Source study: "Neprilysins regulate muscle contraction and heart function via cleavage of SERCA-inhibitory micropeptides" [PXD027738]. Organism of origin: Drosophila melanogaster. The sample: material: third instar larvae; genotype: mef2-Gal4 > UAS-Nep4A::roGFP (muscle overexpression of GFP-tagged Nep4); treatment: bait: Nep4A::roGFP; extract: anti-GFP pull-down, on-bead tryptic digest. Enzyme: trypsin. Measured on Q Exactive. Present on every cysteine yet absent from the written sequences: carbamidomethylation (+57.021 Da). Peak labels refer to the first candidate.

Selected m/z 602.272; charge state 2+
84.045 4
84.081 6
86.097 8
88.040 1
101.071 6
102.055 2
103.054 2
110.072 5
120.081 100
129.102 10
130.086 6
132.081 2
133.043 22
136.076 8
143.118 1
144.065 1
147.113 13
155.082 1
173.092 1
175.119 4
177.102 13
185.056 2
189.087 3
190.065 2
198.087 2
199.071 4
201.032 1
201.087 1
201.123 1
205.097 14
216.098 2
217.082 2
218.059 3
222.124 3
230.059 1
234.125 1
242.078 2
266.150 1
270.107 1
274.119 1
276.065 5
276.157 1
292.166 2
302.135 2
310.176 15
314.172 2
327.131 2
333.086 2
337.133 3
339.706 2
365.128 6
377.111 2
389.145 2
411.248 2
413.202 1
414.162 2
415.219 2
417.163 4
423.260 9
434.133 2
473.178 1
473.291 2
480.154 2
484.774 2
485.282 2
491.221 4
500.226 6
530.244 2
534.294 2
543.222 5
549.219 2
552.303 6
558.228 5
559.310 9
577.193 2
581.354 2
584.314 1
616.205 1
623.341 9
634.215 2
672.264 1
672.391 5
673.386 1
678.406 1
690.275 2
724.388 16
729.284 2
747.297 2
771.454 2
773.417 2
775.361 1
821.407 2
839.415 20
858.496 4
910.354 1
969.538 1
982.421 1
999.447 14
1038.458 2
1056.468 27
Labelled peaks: y1 +K = 147.113 | y2 +Y = 310.176 | y3 +L = 423.260 | y4 +E = 552.303 | y5 +A = 623.341 | y6 +T = 724.388 | y7 +D = 839.415 | y8 +C = 999.447 | y8 2+ = 500.226 | y9 +G = 1056.468 | b2 +FG = 205.097 | b3 +C = 365.128 | b4 +D = 480.154 | y1-H2O = 129.102 | y1-NH3 = 130.086 | y2-H2O = 292.166 | y4-H2O = 534.294 | y7-H2O = 821.407 | y8-NH3 = 982.421 | y8-H2O 2+ = 491.221 | y9-H2O = 1038.458 | a2 = 177.102 | a3 = 337.133 | internal TA-H2O = 155.082 | internal TA = 173.092 | internal DT-CO = 189.087 | internal GC-CO = 190.065 | internal DT-H2O = 199.071 | internal AE = 201.087 | internal DT = 217.082 | internal GC = 218.059 | internal CD = 276.065 | internal TAE = 302.135 | internal AEL = 314.172 | internal GCD = 333.086 | internal CDT = 377.111 | internal TAEL = 415.219 | internal DTAE = 417.163 | internal GCDT = 434.133 | immonium E-H2O = 84.045 | immonium K-NH3 = 84.081 | immonium L/I = 86.097 | immonium D = 88.040 | immonium E = 102.055 | immonium F = 120.081 | immonium C(cam) = 133.043 | immonium Y = 136.076
Interpretation: FGCDTAELYK
Confidence: 99%
Modifications: only the fixed ones
Elemental formula: C53H78N12O18S
Theoretical neutral mass: 1202.5278 Da
Matched intensity: 76%
Measured neutral mass: 1202.529 Da
Order not fixed by the main ion series: none